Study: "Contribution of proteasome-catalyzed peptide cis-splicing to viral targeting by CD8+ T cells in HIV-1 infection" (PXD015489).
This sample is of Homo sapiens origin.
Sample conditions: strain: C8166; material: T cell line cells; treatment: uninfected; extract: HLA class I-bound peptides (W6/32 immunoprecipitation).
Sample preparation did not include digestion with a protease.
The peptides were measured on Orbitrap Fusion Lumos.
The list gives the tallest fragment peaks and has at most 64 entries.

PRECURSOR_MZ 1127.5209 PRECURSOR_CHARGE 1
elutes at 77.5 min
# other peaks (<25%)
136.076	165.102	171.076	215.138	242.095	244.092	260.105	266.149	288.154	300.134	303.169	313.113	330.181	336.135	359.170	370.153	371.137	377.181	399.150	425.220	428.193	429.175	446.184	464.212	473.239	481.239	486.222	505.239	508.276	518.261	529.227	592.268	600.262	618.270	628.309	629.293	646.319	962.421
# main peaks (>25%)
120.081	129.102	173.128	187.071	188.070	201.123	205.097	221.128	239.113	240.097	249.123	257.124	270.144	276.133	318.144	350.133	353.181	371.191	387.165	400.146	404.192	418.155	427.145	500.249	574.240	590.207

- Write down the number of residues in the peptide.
  Its length is 9 residues.

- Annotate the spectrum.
  y1 +W	205.097
y2 +M	336.135
b2 +SL	201.123
b3 +S	288.154
y3-H2O	446.184
y4-H2O	574.240
b4-H2O	371.191
b5-H2O	518.261
b6-H2O	646.319
a2	173.128
imm. F	120.081

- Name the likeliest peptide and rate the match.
  SLSTFQQMW
Est. probability: 99%

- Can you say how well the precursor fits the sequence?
  m/z calculated: 1127.5190. Resulting error: +1.7 ppm.

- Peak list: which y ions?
  y1 and y2.

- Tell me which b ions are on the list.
  b2 and b3.